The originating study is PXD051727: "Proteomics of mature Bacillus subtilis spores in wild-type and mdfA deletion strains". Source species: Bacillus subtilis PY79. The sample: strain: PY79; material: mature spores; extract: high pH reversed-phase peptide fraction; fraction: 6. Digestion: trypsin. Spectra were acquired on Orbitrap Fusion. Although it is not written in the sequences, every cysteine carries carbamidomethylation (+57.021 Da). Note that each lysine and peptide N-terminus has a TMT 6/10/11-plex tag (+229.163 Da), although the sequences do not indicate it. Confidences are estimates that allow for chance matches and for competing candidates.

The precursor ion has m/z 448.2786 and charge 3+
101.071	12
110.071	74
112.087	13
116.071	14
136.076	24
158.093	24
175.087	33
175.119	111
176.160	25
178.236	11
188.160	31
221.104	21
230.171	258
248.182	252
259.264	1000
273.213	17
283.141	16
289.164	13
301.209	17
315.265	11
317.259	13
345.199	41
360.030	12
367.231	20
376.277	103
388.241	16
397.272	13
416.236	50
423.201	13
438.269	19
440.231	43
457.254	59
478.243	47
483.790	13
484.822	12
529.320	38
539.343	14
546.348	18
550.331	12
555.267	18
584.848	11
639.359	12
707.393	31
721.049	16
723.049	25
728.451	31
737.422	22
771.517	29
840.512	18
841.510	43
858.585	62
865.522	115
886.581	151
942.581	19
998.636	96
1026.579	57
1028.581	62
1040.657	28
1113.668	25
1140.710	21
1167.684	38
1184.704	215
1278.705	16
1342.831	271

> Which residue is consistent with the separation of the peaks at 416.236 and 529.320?
Gap: 113.084 | Match: leucine or isoleucine (L/I) | Residue mass: 113.084

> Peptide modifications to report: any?
None to report.

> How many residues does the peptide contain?
Length: 8 residues.

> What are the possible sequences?
DAIKPGQR [99%]

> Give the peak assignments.
101.071 [Imm-Q], 112.087 [Imm-R-NH3], 158.093 [y1-NH3], 175.119 [y1], 230.171 [tag ion], 345.199 [b1], 388.241 [a2], 416.236 [b2], 440.231 [y4-NH3], 457.254 [y4], 529.320 [b3], 858.585 [a4], 886.581 [b4], 998.636 [y7], 1040.657 [b6], 1342.831 [precursor]